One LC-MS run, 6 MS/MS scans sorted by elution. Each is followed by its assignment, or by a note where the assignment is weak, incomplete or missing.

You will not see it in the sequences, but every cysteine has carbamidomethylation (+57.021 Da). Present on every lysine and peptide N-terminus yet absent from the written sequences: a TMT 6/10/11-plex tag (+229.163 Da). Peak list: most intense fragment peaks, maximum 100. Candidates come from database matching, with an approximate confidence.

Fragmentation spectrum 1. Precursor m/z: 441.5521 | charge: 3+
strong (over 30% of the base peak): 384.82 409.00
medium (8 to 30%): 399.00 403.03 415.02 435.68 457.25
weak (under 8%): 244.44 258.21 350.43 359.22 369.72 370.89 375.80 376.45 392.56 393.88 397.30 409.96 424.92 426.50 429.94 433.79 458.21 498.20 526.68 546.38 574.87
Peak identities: 258.21 b2++; 384.82 b5-H3PO4++; 409.00 precursor-H3PO4+++; 435.68 precursor-H2O+++; 457.25 y4; 458.21 y4 isotope; 546.38 b7++
Ranking:
1. REPSS[Phospho]PQGR - 0.90

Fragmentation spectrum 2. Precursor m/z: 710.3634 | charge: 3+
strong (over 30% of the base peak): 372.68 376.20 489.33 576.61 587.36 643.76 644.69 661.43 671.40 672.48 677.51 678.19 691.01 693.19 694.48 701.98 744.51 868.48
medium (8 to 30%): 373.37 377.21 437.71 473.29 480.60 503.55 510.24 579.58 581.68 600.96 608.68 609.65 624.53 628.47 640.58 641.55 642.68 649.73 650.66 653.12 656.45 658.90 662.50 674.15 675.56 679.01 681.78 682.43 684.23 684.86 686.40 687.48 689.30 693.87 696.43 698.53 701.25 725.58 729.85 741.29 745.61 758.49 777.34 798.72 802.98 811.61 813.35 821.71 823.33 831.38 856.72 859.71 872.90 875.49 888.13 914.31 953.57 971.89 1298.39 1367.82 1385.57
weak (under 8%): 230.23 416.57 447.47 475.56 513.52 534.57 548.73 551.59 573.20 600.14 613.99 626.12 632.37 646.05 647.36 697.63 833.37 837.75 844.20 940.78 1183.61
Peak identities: 372.68 y5++; 376.20 y1; 377.21 y1 isotope; 489.33 y2; 600.96 b10-H3PO4++; 608.68 y10++; 647.36 y4; 658.90 y11++; 677.51 precursor-H3PO4+++; 693.19 b11++ or b12-H3PO4++; 744.51 y5; 745.61 y5 isotope; 777.34 b13++; 813.35 b5; 831.38 y6; 856.72 y14++; 868.48 b15-H2O++; 914.31 b6; 1385.57 b11
Ranking:
1. STS[Phospho]IDTGPTESPASLK - 0.50
2. ST[Phospho]SIDTGPTESPASLK - 0.35
3. S[Phospho]TSIDTGPTESPASLK - 0.15
The fragments leave the site open.

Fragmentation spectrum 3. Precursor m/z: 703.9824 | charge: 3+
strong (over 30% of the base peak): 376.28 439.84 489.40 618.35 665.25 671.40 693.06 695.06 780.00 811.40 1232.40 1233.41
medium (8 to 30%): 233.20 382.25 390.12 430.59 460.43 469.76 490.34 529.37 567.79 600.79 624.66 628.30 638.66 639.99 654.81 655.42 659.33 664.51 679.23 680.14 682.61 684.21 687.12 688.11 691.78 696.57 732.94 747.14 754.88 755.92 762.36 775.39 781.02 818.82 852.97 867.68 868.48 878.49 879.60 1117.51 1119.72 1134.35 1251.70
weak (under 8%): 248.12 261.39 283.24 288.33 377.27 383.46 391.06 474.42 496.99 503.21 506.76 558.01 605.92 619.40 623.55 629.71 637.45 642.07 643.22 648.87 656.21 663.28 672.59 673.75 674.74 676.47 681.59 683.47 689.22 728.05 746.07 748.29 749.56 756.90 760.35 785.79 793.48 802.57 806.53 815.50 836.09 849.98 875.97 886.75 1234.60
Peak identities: 376.28 y1; 377.27 y1 isotope; 439.84 y5++; 489.40 y2; 490.34 y2 isotope; 567.79 b8-H3PO4++; 618.35 y3; 619.40 y3 isotope; 665.25 b9++; 671.40 precursor-H3PO4+++; 762.36 b11-H3PO4++; 811.40 b11++; 818.82 b12-H3PO4++; 867.68 b12++; 878.49 y5; 879.60 y5 isotope; 1117.51 b7; 1232.40 b8; 1233.41 b8 isotope
Ranking:
1. AEEDS[Phospho]M[Oxidation]EDPYELK - 0.99

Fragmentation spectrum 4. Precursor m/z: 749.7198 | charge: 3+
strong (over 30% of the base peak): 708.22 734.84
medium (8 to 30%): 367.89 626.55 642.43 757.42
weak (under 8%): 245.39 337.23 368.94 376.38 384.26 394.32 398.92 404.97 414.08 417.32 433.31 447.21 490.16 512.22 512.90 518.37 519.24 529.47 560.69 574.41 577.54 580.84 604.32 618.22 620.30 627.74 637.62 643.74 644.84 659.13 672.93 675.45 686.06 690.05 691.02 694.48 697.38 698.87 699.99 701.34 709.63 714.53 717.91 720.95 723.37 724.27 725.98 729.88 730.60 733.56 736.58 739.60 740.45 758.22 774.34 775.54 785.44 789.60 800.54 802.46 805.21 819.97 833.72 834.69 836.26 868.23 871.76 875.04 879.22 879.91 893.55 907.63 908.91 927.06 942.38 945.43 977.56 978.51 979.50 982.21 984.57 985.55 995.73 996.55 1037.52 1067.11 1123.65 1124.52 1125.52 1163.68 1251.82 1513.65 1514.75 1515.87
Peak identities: 367.89 y5++; 417.32 y6++; 433.31 y2; 577.54 b9-H3PO4++; 626.55 b9++; 637.62 y4; 642.43 b4-H3PO4; 659.13 b10-H3PO4++; 698.87 b10-H2O++; 708.22 b10++; 734.84 y5; 739.60 b5-H3PO4; 833.72 y6; 1123.65 b8; 1124.52 b8 isotope; 1251.82 b9; 1513.65 b11; 1514.75 b11 isotope
Ranking:
1. TES[Phospho]LPSAQQYVPFGGK - 0.70
2. T[Phospho]ESLPSAQQYVPFGGK - 0.25
The fragments leave the site open.

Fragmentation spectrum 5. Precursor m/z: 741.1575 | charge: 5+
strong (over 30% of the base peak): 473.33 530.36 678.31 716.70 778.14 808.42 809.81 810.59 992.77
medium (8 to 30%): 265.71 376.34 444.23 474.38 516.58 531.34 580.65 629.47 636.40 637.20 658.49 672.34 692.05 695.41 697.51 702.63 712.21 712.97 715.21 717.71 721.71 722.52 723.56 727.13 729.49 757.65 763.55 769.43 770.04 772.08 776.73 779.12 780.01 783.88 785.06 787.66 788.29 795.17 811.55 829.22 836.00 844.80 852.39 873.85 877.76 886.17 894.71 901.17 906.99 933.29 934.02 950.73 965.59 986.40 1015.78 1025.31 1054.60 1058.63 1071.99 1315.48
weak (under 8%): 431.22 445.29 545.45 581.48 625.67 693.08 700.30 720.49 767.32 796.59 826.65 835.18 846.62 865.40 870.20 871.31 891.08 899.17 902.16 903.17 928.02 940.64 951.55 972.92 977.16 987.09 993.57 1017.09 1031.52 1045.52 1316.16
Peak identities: 376.34 y1; 473.33 y2; 474.38 y2 isotope; 530.36 y3; 531.34 y3 isotope; 545.45 b3; 629.47 y4; 658.49 b4; 721.71 precursor-H3PO4^5; 757.65 y5; 769.43 b5-H2O; 778.14 y17-H3PO4+++; 787.66 b5; 1015.78 y22+++; 1017.09 b14++; 1031.52 b7; 1045.52 b15++; 1054.60 y7-H2O; 1315.48 b19++
Ranking:
1. SDLIEDEELEDTGKGS[Phospho]EDEWEQVGPK - 0.98

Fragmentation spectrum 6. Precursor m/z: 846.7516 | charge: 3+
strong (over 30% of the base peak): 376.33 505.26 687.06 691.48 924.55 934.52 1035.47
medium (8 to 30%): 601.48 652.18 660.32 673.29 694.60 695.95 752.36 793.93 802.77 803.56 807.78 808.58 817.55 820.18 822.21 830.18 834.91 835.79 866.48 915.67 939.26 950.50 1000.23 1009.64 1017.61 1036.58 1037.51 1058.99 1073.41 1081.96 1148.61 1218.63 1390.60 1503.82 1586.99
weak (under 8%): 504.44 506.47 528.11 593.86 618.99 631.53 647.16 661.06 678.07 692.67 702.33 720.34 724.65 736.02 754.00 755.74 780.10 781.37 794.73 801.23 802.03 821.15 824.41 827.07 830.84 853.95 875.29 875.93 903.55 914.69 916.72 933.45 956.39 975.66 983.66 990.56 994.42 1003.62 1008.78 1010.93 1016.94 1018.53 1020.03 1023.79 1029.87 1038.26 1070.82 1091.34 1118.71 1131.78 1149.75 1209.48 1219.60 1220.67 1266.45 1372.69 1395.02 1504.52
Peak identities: 376.33 y1; 505.26 y2; 660.32 b9++; 661.06 y9++; 673.29 y3-H2O; 687.06 b10-H2O++; 691.48 y3; 692.67 y3 isotope; 695.95 b10++; 720.34 b4; 752.36 b11++; 754.00 b12-H3PO4++; 793.93 b12-H2O++; 802.77 b12++; 915.67 b14-H2O++; 924.55 b14++; 934.52 y5; 1017.61 b15++ or y6-H2O; 1035.47 y6; 1036.58 y6 isotope; 1081.96 b16++; 1148.61 y7; 1149.75 y7 isotope; 1218.63 b8; 1390.60 b10; 1503.82 b11
Ranking:
1. TFLETS[Phospho]TETALTNEWEK - 0.55
2. TFLETST[Phospho]ETALTNEWEK - 0.20
3. TFLET[Phospho]STETALTNEWEK - 0.15
The fragments leave the site open.

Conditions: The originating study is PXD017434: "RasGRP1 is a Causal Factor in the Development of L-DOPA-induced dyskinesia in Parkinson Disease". Species sampled: Mus musculus. Striatum lysed in RIPA, acetone precipitated, reduced/alkylated, trypsin digested, TMT labelled and pooled; phosphopeptides enriched with Fe-NTA; nanoLC on PepMap C18 (240 min gradient), Orbitrap Fusion SPS-MS3. The proteins were cleaved with trypsin. The measurements used Orbitrap Fusion as the mass spectrometer and CID for fragmentation. Fragment m/z values are accurate only to about 0.5.